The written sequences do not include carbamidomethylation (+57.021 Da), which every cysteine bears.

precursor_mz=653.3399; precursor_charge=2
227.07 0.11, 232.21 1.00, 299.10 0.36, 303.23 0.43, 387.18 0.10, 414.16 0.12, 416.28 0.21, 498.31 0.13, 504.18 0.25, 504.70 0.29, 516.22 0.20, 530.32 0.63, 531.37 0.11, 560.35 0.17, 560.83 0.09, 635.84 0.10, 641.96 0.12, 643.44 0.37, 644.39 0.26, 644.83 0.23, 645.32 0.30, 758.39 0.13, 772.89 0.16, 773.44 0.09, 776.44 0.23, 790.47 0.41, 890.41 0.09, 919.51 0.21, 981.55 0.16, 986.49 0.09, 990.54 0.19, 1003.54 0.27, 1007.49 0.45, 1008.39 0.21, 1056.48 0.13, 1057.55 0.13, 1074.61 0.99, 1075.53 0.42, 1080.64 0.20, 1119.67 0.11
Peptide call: SVEAEFLNIAGR
How sure: 0.99
Modifications: none
Molecular formula: C57H92N16O19
Calculated monoisotopic mass: 1304.6725 Da
Precursor error: -5.5 ppm
Explained intensity: 70%
Backbone bonds with an ion: 9 of 11
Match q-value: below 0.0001
Source protein: PPM-type phosphatase domain-containing protein (AB1Y20_021115, A0AB34JHV5)
Location: 144-155
Observed mass: 1304.665 Da
Annotated peaks: 232.21: y2+; 303.23: y3+; 387.18: b4+; 416.28: y4+; 498.31: b5-H2O+; 516.22: b5+; 530.32: y5+; 531.37: y5+ 13C; 560.35: y10++; 643.44: y6+; 645.32: b6-H2O+; 758.39: b7-H2O+; 773.44: y7-NH3+; 776.44: b7+; 790.47: y7+; 890.41: b8+; 919.51: y8+; 986.49: b9-NH3+; 990.54: y9+; 1003.54: b9+; 1056.48: b10-H2O+; 1057.55: b10-NH3+; 1074.61: b10+; 1075.53: b10+ 13C; 1119.67: y10+

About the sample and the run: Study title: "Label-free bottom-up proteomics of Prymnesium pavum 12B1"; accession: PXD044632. organism=Prymnesium parvum. The sample: strain: 12B1; material: lyophilized cell pellet; extract: tryptic peptides (urea/SDS lysate). Proteins were proteolysed with trypsin. The mass spectrometer used was Orbitrap Fusion, with CID as the fragmentation method. Fragment m/z values are accurate only to about 0.5.